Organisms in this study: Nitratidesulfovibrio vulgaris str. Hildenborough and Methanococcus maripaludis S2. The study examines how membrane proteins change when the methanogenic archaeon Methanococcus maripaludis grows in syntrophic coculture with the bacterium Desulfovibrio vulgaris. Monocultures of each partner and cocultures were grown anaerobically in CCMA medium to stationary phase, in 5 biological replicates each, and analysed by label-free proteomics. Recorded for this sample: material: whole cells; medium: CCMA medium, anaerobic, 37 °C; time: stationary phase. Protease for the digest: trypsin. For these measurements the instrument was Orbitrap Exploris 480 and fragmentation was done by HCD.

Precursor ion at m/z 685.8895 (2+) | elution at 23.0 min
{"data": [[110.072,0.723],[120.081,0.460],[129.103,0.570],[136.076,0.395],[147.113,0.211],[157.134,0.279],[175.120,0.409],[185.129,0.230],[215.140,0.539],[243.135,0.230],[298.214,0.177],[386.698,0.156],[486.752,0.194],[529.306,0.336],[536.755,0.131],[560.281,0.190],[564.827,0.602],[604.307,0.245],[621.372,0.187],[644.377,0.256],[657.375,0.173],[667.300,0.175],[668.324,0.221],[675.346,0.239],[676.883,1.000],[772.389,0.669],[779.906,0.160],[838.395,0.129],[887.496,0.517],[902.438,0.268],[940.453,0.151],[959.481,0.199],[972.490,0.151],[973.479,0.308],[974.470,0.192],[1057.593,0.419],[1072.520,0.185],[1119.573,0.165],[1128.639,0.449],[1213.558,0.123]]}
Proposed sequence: ELAGLDKEVLQR, probability 99%
Modified residues: none | Formula: C59H103N17O20 | Precursor error: +5.8 ppm | Matched intensity: 40% | Bonds covered: 6 of 11 | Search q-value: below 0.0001 | Protein: Replication restart protein PriA (priA, Q72CJ9) | Species: Nitratidesulfovibrio vulgaris | Neutral mass: 1369.764 Da
Ion assignments:
y1+ 175.12
y5+ 644.38
y7+ 887.50
y9+ 1057.59
y9++ 529.31
y10+ 1128.64
y10++ 564.83
y11++ 621.37
b2+ 243.14
a2+ 215.14
parent-H2O++ 676.88